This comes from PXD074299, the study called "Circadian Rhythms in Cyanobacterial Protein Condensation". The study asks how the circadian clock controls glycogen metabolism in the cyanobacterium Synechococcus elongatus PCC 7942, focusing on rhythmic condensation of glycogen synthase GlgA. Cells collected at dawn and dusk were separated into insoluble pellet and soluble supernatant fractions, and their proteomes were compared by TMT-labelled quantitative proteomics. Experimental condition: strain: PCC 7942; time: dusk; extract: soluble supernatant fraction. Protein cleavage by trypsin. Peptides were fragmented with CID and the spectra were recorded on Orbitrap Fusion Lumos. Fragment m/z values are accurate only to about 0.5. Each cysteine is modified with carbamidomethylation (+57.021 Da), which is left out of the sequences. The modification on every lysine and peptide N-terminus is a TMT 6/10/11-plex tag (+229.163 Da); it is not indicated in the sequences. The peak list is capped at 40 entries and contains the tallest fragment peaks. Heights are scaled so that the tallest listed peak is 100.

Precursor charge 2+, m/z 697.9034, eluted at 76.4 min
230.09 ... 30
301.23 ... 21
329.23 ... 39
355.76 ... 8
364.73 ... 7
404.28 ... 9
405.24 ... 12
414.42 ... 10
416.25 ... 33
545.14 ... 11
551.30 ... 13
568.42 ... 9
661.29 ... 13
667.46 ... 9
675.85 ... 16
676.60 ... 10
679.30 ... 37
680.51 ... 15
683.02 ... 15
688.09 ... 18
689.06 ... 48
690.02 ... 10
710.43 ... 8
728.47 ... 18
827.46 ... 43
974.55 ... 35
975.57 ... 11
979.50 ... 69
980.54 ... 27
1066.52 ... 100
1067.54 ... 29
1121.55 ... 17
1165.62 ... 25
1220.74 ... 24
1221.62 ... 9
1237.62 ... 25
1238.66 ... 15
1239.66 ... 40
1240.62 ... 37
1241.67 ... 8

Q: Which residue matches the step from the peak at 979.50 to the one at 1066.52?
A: gap=87.02; residue=serine (S); residue mass=87.03

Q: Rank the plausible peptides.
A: VSPNTVFFVR (almost certain)

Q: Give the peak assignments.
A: 301.23 a1+, 329.23 b1+, 364.73 b5++, 404.28 y3-NH3+, 416.25 b2+, 551.30 y4-NH3+, 568.42 y4+, 667.46 y5+, 689.06 parent-H2O++, 710.43 b5-H2O+, 728.47 b5+, 827.46 b6+, 974.55 b7+, 975.57 b7+ iso1, 979.50 y8+, 980.54 y8+ iso1, 1066.52 y9+, 1067.54 y9+ iso1, 1121.55 b8+, 1220.74 b9+, 1221.62 b9+ iso1